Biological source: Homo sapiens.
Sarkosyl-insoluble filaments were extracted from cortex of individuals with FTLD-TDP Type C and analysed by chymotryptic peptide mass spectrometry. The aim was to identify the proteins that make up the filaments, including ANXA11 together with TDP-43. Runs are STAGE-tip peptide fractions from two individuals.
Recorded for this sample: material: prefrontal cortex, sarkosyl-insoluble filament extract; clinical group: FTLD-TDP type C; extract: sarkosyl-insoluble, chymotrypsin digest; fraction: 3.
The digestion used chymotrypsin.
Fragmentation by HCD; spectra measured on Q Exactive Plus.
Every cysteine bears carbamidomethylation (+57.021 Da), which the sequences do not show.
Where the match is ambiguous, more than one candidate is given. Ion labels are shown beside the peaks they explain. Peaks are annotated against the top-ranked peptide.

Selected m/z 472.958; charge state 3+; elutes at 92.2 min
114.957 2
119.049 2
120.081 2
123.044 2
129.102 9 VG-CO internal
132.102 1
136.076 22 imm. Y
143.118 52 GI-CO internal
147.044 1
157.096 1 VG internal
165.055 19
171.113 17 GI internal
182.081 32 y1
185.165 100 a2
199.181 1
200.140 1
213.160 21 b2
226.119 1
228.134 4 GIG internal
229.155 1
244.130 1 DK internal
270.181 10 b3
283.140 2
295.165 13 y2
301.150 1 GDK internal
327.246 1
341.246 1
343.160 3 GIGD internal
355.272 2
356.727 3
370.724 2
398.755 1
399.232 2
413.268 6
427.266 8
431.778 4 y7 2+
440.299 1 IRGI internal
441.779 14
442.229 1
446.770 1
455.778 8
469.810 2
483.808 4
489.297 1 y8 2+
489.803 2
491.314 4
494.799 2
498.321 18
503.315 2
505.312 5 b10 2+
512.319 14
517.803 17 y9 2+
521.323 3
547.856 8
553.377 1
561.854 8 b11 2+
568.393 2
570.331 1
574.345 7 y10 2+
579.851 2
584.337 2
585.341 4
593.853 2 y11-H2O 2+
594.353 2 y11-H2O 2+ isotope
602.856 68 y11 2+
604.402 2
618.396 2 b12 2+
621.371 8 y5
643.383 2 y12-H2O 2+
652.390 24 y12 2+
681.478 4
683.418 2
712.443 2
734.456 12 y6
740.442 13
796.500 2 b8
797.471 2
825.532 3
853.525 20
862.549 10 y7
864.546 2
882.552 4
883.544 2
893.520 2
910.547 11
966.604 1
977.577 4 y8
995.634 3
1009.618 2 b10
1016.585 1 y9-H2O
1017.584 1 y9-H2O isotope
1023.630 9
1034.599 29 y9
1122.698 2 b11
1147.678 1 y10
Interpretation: LVGIGDKIRGILY [near certain]
PTMs: none
Elemental formula: C66H113N17O17
Monoisotopic mass: 1415.8500 Da
From protein: ATP synthase F(1) complex subunit gamma, mitochondrial (ATP5F1C, P36542)
Protein's organism: Homo sapiens
Specificity: one end was not made by the enzyme
Order taken from the database: R9-G10